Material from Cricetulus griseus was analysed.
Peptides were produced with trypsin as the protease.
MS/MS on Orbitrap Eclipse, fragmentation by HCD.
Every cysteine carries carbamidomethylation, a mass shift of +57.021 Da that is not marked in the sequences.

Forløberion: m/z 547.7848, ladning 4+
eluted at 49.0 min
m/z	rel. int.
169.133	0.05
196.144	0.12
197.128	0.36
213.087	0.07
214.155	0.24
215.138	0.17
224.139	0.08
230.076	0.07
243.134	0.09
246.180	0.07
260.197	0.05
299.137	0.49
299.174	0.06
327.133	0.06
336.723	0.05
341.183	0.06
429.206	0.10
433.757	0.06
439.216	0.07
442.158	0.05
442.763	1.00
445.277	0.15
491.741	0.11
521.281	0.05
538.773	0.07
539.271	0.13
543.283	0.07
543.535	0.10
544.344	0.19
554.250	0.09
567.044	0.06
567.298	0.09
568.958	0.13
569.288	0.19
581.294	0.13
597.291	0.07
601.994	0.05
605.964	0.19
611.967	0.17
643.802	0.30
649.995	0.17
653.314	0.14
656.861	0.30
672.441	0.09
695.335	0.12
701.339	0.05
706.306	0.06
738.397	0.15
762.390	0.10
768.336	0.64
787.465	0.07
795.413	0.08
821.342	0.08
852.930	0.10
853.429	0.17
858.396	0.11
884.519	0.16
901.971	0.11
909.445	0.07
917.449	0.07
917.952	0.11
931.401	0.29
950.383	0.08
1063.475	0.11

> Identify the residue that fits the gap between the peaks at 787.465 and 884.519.
Delta = 97.054; match: proline (P) (residue mass 97.053).

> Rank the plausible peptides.
1. QILEDNYGQKDPDKVAQVK (confidence 99%)

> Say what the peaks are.
- y2, 246.180
- y4, 445.277
- y5, 544.344
- y6, 672.441
- y6^2, 336.723
- y7, 787.465
- y8, 884.519
- y8^2, 442.763
- y12^2, 656.861
- y13^2, 738.397
- y14^2, 795.413
- y15^2, 852.930
- y15^3, 568.958
- y16^2, 917.449
- y16^3, 611.967
- b12^2, 701.339
- y8-H2O^2, 433.757
- b2-H2O, 224.139
- b5-H2O, 581.294
- b6-H2O, 695.335
- b7-H2O, 858.396
- b11-H2O^2, 643.802
- a2, 214.155
- parent-H2O^4, 543.283
- parent-NH3^4, 543.535
- int(DP), 213.087
- int(LE-CO), 215.138
- int(DN), 230.076
- int(LE), 243.134
- int(KDP), 341.183
- int(GQKD), 429.206
- y15^3 M+1, 569.288
- y15^2 M+1, 853.429
- y16^2 M+1, 917.952

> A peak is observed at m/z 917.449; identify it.
Peak at m/z 917.449, assigned y16^2: the last 16 residues (EDNYGQKDPDKVAQVK), charge 2+.